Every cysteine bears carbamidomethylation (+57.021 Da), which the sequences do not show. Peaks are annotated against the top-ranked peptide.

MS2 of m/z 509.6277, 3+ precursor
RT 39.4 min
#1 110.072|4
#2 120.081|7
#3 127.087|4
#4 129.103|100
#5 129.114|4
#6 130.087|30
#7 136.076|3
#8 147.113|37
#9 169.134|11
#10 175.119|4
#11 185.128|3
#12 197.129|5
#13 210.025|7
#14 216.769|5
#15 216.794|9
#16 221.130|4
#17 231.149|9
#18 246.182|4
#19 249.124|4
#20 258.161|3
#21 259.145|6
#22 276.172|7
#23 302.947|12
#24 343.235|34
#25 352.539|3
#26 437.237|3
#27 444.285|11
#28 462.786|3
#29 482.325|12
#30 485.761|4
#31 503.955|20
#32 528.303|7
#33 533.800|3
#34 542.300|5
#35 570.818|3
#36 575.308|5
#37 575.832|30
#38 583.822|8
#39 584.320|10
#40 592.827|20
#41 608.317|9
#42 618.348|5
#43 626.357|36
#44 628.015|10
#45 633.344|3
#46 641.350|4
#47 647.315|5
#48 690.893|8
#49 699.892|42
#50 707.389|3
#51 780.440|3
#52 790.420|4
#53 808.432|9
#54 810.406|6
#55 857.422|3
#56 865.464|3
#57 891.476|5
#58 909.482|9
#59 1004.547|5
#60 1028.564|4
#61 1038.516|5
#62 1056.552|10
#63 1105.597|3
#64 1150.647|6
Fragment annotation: 147.113 -> y1 +K; 246.182 -> y2 +V; 343.235 -> y3 +P; 444.285 -> y4 +T; 462.786 -> y8++; 1150.647 -> y10 +PE; 575.832 -> y10++; 626.357 -> y11++ +T; 699.892 -> y12++ +F; 276.172 -> b2 +KF; 437.237 -> b7++; 485.761 -> b8++ +P; 542.300 -> b9++ +I; 592.827 -> b10++ +T; 641.350 -> b11++ +P; 690.893 -> b12++ +V; 129.103 -> y1-H2O; 130.087 -> y1-NH3; 258.161 -> b2-H2O; 259.145 -> b2-NH3; 583.822 -> b10-H2O++; 584.320 -> b10-NH3++; 503.955 -> precursor-NH3+++; 169.134 -> int. PV-CO; 197.129 -> int. PV; 221.130 -> int. FT-CO; 249.124 -> int. FT; 707.389 -> int. PERNPI; 120.081 -> F immonium; 129.114 -> R immonium
Candidates, best first:
#1 KFTPERNPITPVK	near certain, 99%
Elemental formula: C70H115N19O19
Calculated monoisotopic mass: 1525.8617 Da
Precursor error: -0.3 ppm
Bond coverage: 10 of 12
From protein: Transcription factor E2F7 (E2F7, Q96AV8)
Protein positions: 59-71
Order taken from the database: P4-E5, R6-N7

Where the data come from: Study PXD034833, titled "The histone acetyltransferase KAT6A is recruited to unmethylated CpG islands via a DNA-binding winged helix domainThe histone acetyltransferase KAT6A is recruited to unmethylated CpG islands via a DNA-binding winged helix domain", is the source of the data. The specimen is from Homo sapiens. Sample details: strain: HEK293; material: cells; extract: FLAG immunoprecipitation. Digestion: trypsin. Acquisition: HCD on Q Exactive HF.